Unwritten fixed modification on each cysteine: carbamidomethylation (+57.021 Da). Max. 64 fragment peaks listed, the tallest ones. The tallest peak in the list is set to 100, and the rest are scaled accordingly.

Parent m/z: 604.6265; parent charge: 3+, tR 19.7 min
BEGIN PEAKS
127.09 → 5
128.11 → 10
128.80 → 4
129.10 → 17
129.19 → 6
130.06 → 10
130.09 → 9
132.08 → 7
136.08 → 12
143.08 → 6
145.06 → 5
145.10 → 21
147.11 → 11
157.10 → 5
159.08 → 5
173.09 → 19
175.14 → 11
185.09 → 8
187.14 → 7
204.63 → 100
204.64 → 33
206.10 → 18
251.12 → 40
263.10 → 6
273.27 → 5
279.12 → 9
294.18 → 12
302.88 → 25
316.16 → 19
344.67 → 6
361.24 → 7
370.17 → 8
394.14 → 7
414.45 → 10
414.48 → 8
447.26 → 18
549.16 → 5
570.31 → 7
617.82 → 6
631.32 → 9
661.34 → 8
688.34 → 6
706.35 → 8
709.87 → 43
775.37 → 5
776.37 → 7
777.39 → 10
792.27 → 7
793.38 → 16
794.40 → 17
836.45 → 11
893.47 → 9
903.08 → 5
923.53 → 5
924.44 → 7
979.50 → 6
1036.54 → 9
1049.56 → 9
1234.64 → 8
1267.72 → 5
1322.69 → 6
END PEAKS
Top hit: MFDPSGQGVVNKEEFK
Estimated probability: 0.99
Modifications: none
Backbone bonds with an ion: 9 of 15
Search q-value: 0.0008
Source protein: Myosin regulatory light chain 2, atrial isoform (Myl7, Q9QVP4)
Species: Mus musculus
Precursor neutral mass: 1810.858 Da
Residues whose order the peaks leave open: M1-F2, G6-Q7, G8-V9, N11-E14
Annotation:
y1-H2O+ 129.10
y1-NH3+ 130.09
y1+ 147.11
a2+ 251.12
b2+ 279.12
y2+ 294.18
internal PSGQ 370.17
b3+ 394.14
y11++ 617.82
y12++ 661.34
y13++ 709.87
y6+ 794.40
y7+ 893.47
y9+ 1049.56
y11+ 1234.64

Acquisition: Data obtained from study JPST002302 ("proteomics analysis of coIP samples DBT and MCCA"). The origin of the sample is Mus musculus. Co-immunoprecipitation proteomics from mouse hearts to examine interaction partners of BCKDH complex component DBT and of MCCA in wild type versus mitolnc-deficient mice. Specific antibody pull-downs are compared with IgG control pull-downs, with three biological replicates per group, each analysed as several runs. Sample details: treatment: anti-MCCA antibody pull-down. enzyme=trypsin. Instrument: Q Exactive; fragmentation: HCD.